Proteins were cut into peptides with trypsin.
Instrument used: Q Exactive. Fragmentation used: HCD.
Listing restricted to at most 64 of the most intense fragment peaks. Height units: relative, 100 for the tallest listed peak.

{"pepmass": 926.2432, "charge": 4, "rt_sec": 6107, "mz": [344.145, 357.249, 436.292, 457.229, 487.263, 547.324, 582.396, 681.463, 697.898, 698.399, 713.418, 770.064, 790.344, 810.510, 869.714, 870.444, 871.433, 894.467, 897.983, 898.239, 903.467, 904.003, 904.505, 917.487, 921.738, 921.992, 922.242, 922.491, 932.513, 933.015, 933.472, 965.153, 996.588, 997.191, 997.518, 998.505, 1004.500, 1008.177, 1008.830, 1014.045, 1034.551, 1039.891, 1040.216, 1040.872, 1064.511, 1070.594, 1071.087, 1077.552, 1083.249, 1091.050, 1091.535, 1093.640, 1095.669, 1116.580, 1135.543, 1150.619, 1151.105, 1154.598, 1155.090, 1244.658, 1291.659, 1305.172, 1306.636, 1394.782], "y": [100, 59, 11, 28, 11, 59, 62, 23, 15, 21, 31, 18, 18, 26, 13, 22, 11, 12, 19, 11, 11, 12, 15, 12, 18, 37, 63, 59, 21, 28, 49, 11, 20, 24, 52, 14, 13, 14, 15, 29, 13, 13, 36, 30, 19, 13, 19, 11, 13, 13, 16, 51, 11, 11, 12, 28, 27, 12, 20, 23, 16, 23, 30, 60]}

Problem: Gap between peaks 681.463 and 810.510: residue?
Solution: The gap comes to 129.047. The residue that fits is glutamate (E), residue mass 129.043.

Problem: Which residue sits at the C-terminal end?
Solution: K = lysine.

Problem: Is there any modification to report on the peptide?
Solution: Yes - carbamidomethylation on C13.

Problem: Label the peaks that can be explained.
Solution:
ion	m/z
b3	344.145
y3	357.249
PKPL internal	436.292
b4	457.229
y9^2+	547.324
y5	582.396
y6	681.463
y12^2+	697.898
y12^2+ isotope	698.399
b6	713.418
b19^3+	770.064
y7	810.510
b22^3+	870.444
y15^2+	904.003
y15^2+ isotope	904.505
p-H2O^4+	921.738
p-NH3^4+	921.992
p-NH3^4+ isotope	922.242
p-NH3^4+ 2nd isotope	922.491
y16^2+	932.513
y16^2+ isotope	933.015
y8	996.588
y25^3+	997.191
y25^3+ isotope	997.518
y17^2+	1014.045
y26^3+	1039.891
y26^3+ isotope	1040.216
b26^3+	1040.872
y18^2+	1070.594
y18^2+ isotope	1071.087
y9	1093.640
y19^2+	1150.619
b19^2+	1154.598
b19^2+ isotope	1155.090
y21^2+	1244.658
b22^2+	1305.172
y12	1394.782

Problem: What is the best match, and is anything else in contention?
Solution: DLDLKKPIYQSTC(cam)LYGHFKPGFPWEVPKPLK (confident, 99%)

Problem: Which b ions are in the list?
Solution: b3, b4, b6, b19, b22 and b26.

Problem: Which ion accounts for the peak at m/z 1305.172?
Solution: Ion b22^2+ is the peak at m/z 1305.172: the first 22 residues (DLDLKKPIYQSTCLYGHFKPGF), charge 2+.